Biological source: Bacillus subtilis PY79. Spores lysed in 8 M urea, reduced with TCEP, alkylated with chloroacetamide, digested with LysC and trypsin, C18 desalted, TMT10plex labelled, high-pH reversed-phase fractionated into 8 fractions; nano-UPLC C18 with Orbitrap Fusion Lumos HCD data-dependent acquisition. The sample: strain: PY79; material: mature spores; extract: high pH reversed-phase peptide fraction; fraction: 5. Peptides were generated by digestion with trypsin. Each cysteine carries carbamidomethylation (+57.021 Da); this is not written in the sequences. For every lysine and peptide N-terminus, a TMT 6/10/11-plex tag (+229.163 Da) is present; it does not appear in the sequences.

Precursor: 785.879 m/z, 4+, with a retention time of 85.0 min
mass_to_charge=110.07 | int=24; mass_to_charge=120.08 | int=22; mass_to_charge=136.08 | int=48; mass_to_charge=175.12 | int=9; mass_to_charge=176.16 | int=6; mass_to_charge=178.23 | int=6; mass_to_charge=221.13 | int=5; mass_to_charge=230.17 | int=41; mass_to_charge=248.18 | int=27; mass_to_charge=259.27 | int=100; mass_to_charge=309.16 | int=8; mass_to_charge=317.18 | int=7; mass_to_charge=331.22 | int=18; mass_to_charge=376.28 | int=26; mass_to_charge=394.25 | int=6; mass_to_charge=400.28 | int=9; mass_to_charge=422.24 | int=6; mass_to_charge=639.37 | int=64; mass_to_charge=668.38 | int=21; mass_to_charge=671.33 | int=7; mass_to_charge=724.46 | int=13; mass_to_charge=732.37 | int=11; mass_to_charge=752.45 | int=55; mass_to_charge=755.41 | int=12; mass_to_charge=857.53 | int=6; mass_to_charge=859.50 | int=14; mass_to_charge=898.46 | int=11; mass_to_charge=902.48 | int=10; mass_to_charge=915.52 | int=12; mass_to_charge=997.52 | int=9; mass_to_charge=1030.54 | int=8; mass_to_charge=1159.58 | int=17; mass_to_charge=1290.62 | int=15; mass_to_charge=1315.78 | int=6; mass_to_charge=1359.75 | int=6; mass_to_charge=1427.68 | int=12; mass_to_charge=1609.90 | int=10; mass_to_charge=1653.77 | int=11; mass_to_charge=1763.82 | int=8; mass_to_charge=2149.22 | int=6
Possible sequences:
1. TPPNLYMTFQPEHMEQFSPM[Oxidation]EALR picked at isotope +1 | 85%
Chemical formula: C137[13C]4H212N33[15N]O41S3
Theoretical neutral mass: 3138.4816 Da
Share of listed intensity explained: 63%
Bonds covered: 6 of 23
Protein match: Protein CotJA (cotJA, Q45536)
Position in protein: 33-56
Observed mass: 3139.487 Da (M+1 peak)
Order taken from the database: P2-N4, M7-S18, P19-L23
Peak assignments:
mass_to_charge=110.07 | int=24 | assignment=Imm-H; mass_to_charge=120.08 | int=22 | assignment=Imm-F; mass_to_charge=136.08 | int=48 | assignment=Imm-Y; mass_to_charge=175.12 | int=9 | assignment=y1; mass_to_charge=176.16 | int=6 | assignment=n/a; mass_to_charge=178.23 | int=6 | assignment=n/a; mass_to_charge=221.13 | int=5 | assignment=n/a; mass_to_charge=230.17 | int=41 | assignment=tag ion; mass_to_charge=248.18 | int=27 | assignment=n/a; mass_to_charge=259.27 | int=100 | assignment=n/a; mass_to_charge=309.16 | int=8 | assignment=y5-H2O^2; mass_to_charge=317.18 | int=7 | assignment=n/a; mass_to_charge=331.22 | int=18 | assignment=b1; mass_to_charge=376.28 | int=26 | assignment=n/a; mass_to_charge=394.25 | int=6 | assignment=n/a; mass_to_charge=400.28 | int=9 | assignment=a2; mass_to_charge=422.24 | int=6 | assignment=int. PPNL; mass_to_charge=639.37 | int=64 | assignment=b4; mass_to_charge=668.38 | int=21 | assignment=y6-CH4SO; mass_to_charge=671.33 | int=7 | assignment=n/a; mass_to_charge=724.46 | int=13 | assignment=a5; mass_to_charge=732.37 | int=11 | assignment=y6; mass_to_charge=752.45 | int=55 | assignment=b5; mass_to_charge=755.41 | int=12 | assignment=y7-CH4SO; mass_to_charge=857.53 | int=6 | assignment=n/a; mass_to_charge=859.50 | int=14 | assignment=n/a; mass_to_charge=898.46 | int=11 | assignment=n/a; mass_to_charge=902.48 | int=10 | assignment=y8-CH4SO; mass_to_charge=915.52 | int=12 | assignment=b6; mass_to_charge=997.52 | int=9 | assignment=n/a; mass_to_charge=1030.54 | int=8 | assignment=y9-CH4SO; mass_to_charge=1159.58 | int=17 | assignment=y10-CH4SO; mass_to_charge=1290.62 | int=15 | assignment=y11-CH4SO; mass_to_charge=1315.78 | int=6 | assignment=n/a; mass_to_charge=1359.75 | int=6 | assignment=n/a; mass_to_charge=1427.68 | int=12 | assignment=y12-CH4SO; mass_to_charge=1609.90 | int=10 | assignment=n/a; mass_to_charge=1653.77 | int=11 | assignment=y14-CH4SO; mass_to_charge=1763.82 | int=8 | assignment=n/a; mass_to_charge=2149.22 | int=6 | assignment=n/a